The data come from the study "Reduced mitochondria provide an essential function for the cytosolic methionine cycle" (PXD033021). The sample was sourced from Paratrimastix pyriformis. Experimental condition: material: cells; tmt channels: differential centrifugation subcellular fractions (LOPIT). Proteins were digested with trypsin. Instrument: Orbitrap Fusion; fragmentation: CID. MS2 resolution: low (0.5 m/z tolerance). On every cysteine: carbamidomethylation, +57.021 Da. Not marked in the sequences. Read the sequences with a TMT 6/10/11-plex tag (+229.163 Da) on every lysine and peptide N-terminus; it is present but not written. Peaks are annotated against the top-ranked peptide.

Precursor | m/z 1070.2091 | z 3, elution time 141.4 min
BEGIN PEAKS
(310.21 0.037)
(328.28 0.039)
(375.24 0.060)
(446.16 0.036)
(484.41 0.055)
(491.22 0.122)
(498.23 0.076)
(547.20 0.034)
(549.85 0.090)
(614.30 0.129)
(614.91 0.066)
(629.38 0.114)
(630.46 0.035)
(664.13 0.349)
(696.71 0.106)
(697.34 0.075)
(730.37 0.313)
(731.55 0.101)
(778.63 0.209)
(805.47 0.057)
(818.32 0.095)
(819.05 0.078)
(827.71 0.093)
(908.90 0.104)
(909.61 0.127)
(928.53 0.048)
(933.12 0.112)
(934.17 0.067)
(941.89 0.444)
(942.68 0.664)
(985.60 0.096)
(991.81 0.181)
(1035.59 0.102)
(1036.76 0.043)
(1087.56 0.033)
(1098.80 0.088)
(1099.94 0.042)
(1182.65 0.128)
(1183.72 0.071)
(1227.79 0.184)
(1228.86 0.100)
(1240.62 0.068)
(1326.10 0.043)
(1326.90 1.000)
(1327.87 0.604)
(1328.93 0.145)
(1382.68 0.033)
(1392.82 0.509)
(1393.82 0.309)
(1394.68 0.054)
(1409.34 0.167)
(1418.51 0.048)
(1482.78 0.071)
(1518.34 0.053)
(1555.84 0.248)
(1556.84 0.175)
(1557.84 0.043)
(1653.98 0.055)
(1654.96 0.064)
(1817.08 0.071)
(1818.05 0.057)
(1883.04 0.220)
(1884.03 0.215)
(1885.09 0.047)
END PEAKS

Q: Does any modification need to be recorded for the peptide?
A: No, none.

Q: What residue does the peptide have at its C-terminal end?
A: R = arginine.

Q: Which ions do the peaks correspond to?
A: {"375.24": "y3", "805.47": "y7", "1035.59": "y9", "1182.65": "y10", "1392.82": "y12", "1555.84": "y13", "778.63": "y13++", "1883.04": "y16", "941.89": "y16++", "991.81": "y17++", "629.38": "b4", "730.37": "b5", "928.53": "b7", "985.60": "b8", "1098.80": "b9", "549.85": "b9++", "1227.79": "b10", "1326.90": "b11", "664.13": "b11++", "1653.98": "b14", "1817.08": "b15", "908.90": "b15++", "1087.56": "b18++", "933.12": "y16-H2O++", "827.71": "b14++ or b6", "630.46": "b4 isotope", "731.55": "b5 isotope", "1036.76": "y9 isotope", "1099.94": "b9 isotope", "1183.72": "y10 isotope", "1228.86": "b10 isotope", "1327.87": "b11 isotope", "1393.82": "y12 isotope", "1556.84": "y13 isotope", "1654.96": "b14 isotope", "1818.05": "b15 isotope", "1884.03": "y16 isotope"}

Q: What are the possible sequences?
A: TQGLTPTGIEVPTEYPIFTEEETAEAR
Confidence: 99%

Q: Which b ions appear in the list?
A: b4, b5, b7, b8, b9, b10, b11, b14, b15 and b18.